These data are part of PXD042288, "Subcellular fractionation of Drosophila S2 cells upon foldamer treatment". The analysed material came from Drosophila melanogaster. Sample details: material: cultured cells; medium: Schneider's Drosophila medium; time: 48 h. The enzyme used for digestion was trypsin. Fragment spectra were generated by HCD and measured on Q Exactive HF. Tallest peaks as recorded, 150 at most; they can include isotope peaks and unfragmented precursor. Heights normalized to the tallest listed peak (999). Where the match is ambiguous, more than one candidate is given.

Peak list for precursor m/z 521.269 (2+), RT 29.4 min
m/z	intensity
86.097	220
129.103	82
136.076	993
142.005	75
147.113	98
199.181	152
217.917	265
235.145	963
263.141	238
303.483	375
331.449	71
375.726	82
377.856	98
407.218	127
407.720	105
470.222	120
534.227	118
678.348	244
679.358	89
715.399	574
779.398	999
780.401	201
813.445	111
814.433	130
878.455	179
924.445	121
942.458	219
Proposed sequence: VYTGM[Oxidation]EVVK - 0.99
Modified residues: oxidation on M5; Elemental formula: C46H76N10O15S; Calculated monoisotopic mass: 1040.5212 Da; Share of listed intensity explained: 68%; Backbone bonds with an ion: 4 of 8; Protein match: Peptidyl-prolyl cis-trans isomerase (Cypl, Q9W0Q2); Precursor neutral mass: 1040.523 Da; Order taken from the database: G4-V8
Assignments:
y1-H2O: 129.103
Y immonium: 136.076
y1: 147.113
a2: 235.145
b2: 263.141
y6: 678.348
y6 isotope: 679.358
y7-CH4SO: 715.399
y7: 779.398
y7 isotope: 780.401
y8-H2O: 924.445
y8: 942.458